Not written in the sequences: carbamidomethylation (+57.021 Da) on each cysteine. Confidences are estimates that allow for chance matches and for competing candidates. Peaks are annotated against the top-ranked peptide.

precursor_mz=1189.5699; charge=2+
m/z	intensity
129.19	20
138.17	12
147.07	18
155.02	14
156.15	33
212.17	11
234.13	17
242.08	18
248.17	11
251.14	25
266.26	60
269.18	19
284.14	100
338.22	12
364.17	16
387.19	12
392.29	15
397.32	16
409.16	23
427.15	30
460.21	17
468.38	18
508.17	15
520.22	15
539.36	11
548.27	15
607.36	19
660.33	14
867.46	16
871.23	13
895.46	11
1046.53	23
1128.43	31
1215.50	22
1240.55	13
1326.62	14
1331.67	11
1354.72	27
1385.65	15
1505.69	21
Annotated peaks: -
Likeliest peptide: unknown

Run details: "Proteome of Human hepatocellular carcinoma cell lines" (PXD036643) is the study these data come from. Taxon: Homo sapiens. Sample conditions: run type: fraction series; strain: HCCLM3; material: cultured cells; health: hepatocellular carcinoma; medium: DMEM with 10% fetal bovine serum; extract: whole-cell lysate tryptic peptides, high-pH reversed-phase fractionated; fraction: 5. Digestion protease: trypsin. Setup: Q Exactive HF, HCD. MS2 resolution: low (0.5 m/z tolerance).